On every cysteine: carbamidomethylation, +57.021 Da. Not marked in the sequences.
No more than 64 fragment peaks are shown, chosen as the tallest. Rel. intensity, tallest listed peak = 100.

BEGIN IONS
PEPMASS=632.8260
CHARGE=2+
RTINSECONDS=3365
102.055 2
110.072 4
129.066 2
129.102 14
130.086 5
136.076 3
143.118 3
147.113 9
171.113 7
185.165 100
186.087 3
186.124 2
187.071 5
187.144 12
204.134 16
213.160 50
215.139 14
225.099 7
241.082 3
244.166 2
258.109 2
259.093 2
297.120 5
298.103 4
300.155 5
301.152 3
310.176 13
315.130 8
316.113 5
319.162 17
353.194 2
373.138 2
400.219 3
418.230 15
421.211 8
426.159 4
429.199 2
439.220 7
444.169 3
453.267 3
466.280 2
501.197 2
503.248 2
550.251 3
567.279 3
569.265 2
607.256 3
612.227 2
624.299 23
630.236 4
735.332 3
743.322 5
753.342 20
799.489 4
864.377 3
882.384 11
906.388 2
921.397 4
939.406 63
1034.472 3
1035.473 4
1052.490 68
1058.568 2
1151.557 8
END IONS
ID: IVLGEEGQEYK
Estimated confidence: 99%
Mods: none; Chemical formula: C56H89N13O20; Calculated mass: 1263.6347 Da; Precursor error: +2.2 ppm; Bonds covered: 10 of 10; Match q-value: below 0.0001; Protein's organism: Helicobacter cinaedi; Measured neutral mass: 1263.637 Da; Order not fixed by the main ion series: none
Explained peaks: 102.055: Imm-E; 129.102: y1-H2O; 130.086: y1-NH3; 136.076: Imm-Y; 143.118: internal LG-CO; 147.113: y1; 171.113: internal LG; 185.165: a2; 186.087: internal GQ; 187.071: internal GE; 213.160: b2; 241.082: internal EE-H2O; 258.109: internal QE; 259.093: internal EE; 297.120: internal EGQ-H2O; 298.103: internal GEE-H2O; 300.155: internal LGE; 310.176: y2; 315.130: internal EGQ; 316.113: internal GEE; 373.138: internal GEEG; 421.211: y3-H2O; 429.199: internal LGEE; 439.220: y3; 550.251: y4-NH3; 567.279: y4; 624.299: y5; 735.332: y6-H2O; 753.342: y6; 864.377: y7-H2O; 882.384: y7; 921.397: y8-H2O; 939.406: y8; 1034.472: y9-H2O; 1035.473: y9-NH3; 1052.490: y9; 1151.557: y10

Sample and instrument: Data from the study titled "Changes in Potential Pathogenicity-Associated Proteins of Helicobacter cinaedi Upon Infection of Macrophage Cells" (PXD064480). Material from Helicobacter cinaedi CCUG 18818 = ATCC BAA-847 was analysed. Experimental condition: strain: ATCC BAA-847. For digestion, trypsin was used. The peptides were measured on Q Exactive HF.